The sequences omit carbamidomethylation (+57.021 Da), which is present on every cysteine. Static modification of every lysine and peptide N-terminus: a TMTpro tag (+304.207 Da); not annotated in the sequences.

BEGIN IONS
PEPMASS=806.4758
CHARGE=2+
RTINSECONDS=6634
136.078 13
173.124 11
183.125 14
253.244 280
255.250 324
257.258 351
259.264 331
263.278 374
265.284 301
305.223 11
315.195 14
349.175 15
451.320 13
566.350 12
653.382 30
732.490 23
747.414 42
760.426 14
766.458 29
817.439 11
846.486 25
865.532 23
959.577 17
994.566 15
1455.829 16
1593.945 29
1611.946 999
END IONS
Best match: AELEVLSDK (90%)
PTMs: only the fixed ones; Matched intensity: 36%; Bonds covered: 6 of 8; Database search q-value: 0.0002; Observed mass: 1610.937 Da; Residues the ladder does not order: A1-L3
Fragment matches:
- precursor, 1611.946
- b4, 747.414
- y3, 653.382
- y4, 766.458
- b5, 846.486
- y5, 865.532
- b6, 959.577
- y6, 994.566
- y1, 451.320
- y2, 566.350

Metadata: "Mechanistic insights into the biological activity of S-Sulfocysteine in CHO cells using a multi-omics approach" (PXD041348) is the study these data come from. In terms of species, the sample is from Cricetulus griseus. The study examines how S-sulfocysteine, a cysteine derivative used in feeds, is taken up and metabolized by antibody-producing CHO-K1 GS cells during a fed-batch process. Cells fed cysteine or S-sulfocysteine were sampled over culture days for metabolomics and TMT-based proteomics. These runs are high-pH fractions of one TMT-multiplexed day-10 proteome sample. Conditions of this sample: run type: fraction series; strain: CHO-K1 GS; material: cells; extract: tryptic peptides, high pH reversed-phase fraction; fraction: fraction 2. Digest: trypsin. The peptides were measured on timsTOF Pro.